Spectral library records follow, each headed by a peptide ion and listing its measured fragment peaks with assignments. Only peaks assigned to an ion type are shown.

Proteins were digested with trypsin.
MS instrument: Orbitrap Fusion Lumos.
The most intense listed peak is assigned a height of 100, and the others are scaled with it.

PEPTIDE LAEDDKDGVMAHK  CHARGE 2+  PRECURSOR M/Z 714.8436
> 102.054|11% E immonium
> 110.071|93% H immonium
> 129.102|47% y1-H2O+
> 130.085|12% y1-NH3+
> 147.112|33% y1+
> 157.133|63% a2+
> 181.109|11% int AH-CO
> 185.128|72% b2+
> 201.086|15% int AE
> 209.103|19% int AH
> 266.160|36% y2-H2O+
> 284.172|69% y2+
> 314.174|9% b3+
> 355.208|34% y3+
> 468.240|11% y4-H2O+
> 486.250|33% y4+
> 544.232|9% b5+
> 558.258|22% y10++
> 622.782|14% y11++
> 642.338|37% y6+
> 739.362|19% y7-H2O+
> 757.364|82% y7+
> 885.458|23% y8+
> 1000.484|26% y9+
> 1074.487|15% b10+
> 1115.506|29% y10+
> 1145.515|19% b11+
> 1226.543|52% y11-H2O+
> 1244.549|19% y11+
> 1297.586|23% y12-H2O+
> 1315.592|100% y12+
Certainty: very high, 99%

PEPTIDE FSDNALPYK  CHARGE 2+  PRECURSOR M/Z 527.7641
> 120.081|100% F immonium
> 129.102|9% y1-H2O+
> 130.086|4% y1-NH3+
> 136.075|2% Y immonium
> 147.112|11% y1+
> 158.092|1% int NA-CO
> 186.087|1% int NA
> 203.066|1% int SD
> 207.112|28% a2+
> 217.096|3% b2-H2O+
> 230.077|4% int DN
> 233.128|9% int PY-CO
> 235.107|11% b2+
> 261.123|10% int PY
> 299.099|1% int SDN-H2O
> 301.114|9% int DNA
> 310.175|12% y2+
> 317.109|3% int SDN
> 332.124|3% b3-H2O+
> 350.134|1% b3+
> 388.146|9% int SDNA
> 389.217|3% y3-H2O+
> 407.228|92% y3+
> 414.195|1% int DNAL
> 447.148|1% b4-NH3+
> 518.187|1% b5-NH3+
> 520.312|11% y4+
> 535.214|4% b5+
> 591.350|6% y5+
> 688.359|2% y6-NH3+
> 705.392|9% y6+
> 803.389|2% y7-NH3+
> 820.418|26% y7+
> 889.445|2% y8-H2O+
> 890.431|4% y8-NH3+
> 907.450|38% y8+
Certainty: very high, 99%

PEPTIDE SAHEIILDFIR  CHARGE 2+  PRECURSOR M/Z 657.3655
> 110.071|54% H immonium
> 120.080|16% F immonium
> 175.119|21% y1+
> 215.138|33% int EI-CO
> 243.133|33% int EI
> 267.109|25% int HE
> 278.126|19% b3-H2O+
> 296.135|41% b3+
> 425.177|30% b4+
> 435.272|22% y3+
> 538.266|15% b5+
> 550.298|12% y4+
> 663.384|19% y5+
> 776.467|48% y6+
> 889.550|79% y7+
> 1018.590|100% y8+
> 1155.653|51% y9+
Certainty: very high, 99%